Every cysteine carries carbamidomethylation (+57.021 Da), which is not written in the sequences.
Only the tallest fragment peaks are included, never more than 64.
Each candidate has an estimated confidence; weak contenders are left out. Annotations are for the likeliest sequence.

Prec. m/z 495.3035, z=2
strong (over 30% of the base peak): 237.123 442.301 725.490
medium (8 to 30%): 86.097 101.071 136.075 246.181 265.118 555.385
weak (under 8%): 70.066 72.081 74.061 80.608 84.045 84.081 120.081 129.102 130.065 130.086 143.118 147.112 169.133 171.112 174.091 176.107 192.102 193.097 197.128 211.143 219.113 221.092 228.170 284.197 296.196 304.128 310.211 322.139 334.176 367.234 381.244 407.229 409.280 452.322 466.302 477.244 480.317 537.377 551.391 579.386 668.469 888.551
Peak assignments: {"y1+": 147.112, "y2+": 246.181, "y4+": 442.301, "y5+": 555.385, "y6+": 668.469, "y7+": 725.490, "y8+": 888.551, "b2+": 265.118, "b3+": 322.139, "y1-H2O+": 129.102, "y1-NH3+": 130.086, "y2-H2O+": 228.170, "b3-H2O+": 304.128, "a1+": 74.061, "a2+": 237.123, "internal GI-CO": 143.118, "internal PV-CO": 169.133, "internal GI": 171.112, "internal YG-CO": 193.097, "internal PV": 197.128, "internal LP": 211.143, "internal YG": 221.092, "internal GIL": 284.197, "internal PVV": 296.196, "internal LPV": 310.211, "internal YGI": 334.176, "internal LPVV": 409.280, "imm(P)": 70.066, "imm(V)": 72.081, "imm(K-NH3)": 84.081, "imm(L/I)": 86.097, "imm(Y)": 136.075}
Potential peptides:
1) TYGILPVVK | very high
Mass error: -3.3 ppm
Matched intensity: 87%
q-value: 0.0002
Organism: Segatella baroniae
Neutral mass: 988.592 Da

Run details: Sampled organism(s): Segatella baroniae B14. Sample conditions: strain: B14; material: cells; medium: M2-B. Enzymatic digestion was performed using trypsin. Fragment spectra were generated by HCD and measured on Q Exactive HF.